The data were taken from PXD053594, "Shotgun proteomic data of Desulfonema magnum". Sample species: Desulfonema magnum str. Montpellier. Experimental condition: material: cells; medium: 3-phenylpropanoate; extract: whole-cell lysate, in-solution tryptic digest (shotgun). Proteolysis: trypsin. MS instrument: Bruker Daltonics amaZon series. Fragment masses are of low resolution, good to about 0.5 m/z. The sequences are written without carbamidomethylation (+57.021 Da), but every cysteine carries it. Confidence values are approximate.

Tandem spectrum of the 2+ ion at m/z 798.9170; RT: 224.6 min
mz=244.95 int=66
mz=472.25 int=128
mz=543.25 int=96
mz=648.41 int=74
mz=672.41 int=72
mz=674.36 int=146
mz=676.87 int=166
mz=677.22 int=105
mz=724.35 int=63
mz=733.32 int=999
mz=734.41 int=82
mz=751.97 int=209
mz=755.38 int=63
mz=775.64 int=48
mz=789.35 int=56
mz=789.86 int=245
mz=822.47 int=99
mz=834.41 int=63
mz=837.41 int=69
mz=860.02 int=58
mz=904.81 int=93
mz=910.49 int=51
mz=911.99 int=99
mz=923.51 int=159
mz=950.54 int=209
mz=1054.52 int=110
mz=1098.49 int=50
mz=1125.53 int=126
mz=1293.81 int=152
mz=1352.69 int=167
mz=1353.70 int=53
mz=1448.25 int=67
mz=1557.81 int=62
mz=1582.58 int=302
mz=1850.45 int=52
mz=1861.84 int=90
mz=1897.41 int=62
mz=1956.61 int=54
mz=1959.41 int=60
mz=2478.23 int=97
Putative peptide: EQELFFEMANIIL
Probability correct: 90%
Other possibilities: nothing close
PTMs: none; Calculated monoisotopic mass: 1595.7905 Da; Bond coverage: 5 of 12; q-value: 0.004; Protein's organism: Desulfonema magnum; Measured neutral mass: 1595.819 Da
Fragment matches:
y4 or a4: 472.25
y5: 543.25
y6: 674.36
precursor-H2O^2+: 789.86
b7: 923.51
y8: 950.54
b8: 1054.52
b9: 1125.53
b11: 1352.69
b11 13C: 1353.70